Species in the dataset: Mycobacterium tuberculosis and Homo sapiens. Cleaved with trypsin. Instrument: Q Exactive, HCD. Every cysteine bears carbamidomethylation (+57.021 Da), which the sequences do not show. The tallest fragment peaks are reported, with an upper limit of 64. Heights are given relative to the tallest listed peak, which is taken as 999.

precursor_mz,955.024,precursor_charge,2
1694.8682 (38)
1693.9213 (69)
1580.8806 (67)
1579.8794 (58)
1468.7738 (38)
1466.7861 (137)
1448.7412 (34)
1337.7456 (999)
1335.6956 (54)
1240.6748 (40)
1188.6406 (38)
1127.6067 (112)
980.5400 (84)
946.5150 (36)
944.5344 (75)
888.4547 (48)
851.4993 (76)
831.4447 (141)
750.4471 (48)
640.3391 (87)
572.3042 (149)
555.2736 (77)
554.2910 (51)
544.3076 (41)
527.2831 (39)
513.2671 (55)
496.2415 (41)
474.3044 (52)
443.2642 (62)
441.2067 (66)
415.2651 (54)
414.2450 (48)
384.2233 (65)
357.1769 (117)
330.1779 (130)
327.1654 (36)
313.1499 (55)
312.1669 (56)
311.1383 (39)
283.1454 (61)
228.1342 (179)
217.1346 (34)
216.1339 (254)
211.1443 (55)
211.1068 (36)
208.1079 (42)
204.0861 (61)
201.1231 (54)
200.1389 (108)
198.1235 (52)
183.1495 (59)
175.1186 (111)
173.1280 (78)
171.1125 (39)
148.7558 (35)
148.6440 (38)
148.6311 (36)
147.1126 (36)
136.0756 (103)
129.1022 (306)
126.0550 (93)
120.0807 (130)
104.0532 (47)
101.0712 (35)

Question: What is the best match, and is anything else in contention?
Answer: SKNLEPLFETYLSVLR - very high

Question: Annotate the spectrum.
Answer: imm. F (120.0807), imm. Y (136.0756), internal-LS-CO (173.1280), y1 (175.1186), internal-PL-CO (183.1495), b2-H2O (198.1235), internal-NL-CO (200.1389), internal-LS (201.1231), internal-PL (211.1443), b2 (216.1339), b2 13C (217.1346), internal-NL (228.1342), b3-H2O (312.1669), b3-NH3 (313.1499), b3 (330.1779), internal-NLE (357.1769), a4 (415.2651), b4 (443.2642), y4 (474.3044), a5 (544.3076), b5-H2O (554.2910), b5-NH3 (555.2736), b5 (572.3042), y6 (750.4471), y7 (851.4993), prec-NH3(2+) (946.5150), y8 (980.5400), y9 (1127.6067), y11 (1337.7456), y12 (1466.7861), y13 (1579.8794), y13 13C (1580.8806), y14 (1693.9213)

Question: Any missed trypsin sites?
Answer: Missed cleavage count: 1; located after K2.

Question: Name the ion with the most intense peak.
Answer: The peak at m/z 1337.7456 is the ion y11, which here means the last 11 residues (PLFETYLSVLR), charge 1+.

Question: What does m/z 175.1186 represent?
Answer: Ion y1 is the peak at m/z 175.1186: the last residue (R), charge 1+.